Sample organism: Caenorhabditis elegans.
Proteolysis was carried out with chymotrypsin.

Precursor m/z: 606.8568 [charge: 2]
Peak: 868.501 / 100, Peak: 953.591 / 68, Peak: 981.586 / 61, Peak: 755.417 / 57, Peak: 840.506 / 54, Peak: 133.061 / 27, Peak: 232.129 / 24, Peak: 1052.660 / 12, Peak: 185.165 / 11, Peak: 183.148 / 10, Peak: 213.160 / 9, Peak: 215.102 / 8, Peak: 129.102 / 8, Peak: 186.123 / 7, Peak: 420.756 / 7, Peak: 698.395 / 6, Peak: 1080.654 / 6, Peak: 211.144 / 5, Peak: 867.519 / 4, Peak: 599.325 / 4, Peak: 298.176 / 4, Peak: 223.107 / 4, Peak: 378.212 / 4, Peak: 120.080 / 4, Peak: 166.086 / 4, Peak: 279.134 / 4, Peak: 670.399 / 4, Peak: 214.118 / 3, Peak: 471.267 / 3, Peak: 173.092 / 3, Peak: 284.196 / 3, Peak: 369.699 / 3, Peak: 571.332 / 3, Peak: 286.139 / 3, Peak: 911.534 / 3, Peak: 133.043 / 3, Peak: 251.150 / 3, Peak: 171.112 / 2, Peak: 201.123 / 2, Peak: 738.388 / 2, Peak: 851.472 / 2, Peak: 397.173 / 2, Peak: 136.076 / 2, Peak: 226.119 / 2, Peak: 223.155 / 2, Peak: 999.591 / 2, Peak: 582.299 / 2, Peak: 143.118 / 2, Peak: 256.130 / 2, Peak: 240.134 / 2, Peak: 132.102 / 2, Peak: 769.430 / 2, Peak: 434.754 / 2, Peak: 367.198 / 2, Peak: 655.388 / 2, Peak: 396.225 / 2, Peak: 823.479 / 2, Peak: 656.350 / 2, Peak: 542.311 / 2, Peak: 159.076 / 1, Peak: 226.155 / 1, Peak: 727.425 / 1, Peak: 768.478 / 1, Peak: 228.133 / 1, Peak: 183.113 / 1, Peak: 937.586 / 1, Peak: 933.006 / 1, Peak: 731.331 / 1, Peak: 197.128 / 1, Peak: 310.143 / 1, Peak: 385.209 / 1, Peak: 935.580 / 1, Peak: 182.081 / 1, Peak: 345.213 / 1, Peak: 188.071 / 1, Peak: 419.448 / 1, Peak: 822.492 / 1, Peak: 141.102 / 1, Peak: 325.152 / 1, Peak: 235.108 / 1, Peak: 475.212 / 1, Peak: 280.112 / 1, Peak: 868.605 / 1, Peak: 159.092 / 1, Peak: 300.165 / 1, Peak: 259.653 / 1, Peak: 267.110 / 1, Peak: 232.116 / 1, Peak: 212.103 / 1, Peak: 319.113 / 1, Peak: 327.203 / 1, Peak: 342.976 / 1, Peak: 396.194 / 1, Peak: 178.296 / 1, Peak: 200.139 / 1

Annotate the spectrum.
133.061 y1
143.118 int. AV-CO
171.112 int. AV
183.113 int. VT-H2O
185.165 int. IV-CO
186.123 a2
201.123 int. VT
213.160 int. IV
214.118 b2
215.102 y2-NH3
228.133 int. GAV
232.129 y2
284.196 int. GII
300.165 b6^2+
327.203 y3-H2O
345.213 y3
369.699 b8-NH3^2+
378.212 b8^2+
434.754 b9^2+
471.267 b4
571.332 a6
582.299 b6-NH3
599.325 b6
670.399 a7
698.395 b7
727.425 a8
738.388 b8-NH3
755.417 b8
840.506 a9
851.472 b9-NH3
868.501 b9
953.591 a10
981.586 b10
999.591 y10
1052.660 a11
1080.654 b11

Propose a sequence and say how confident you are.
NVTRGAVGIIVN
Posterior probability: 99%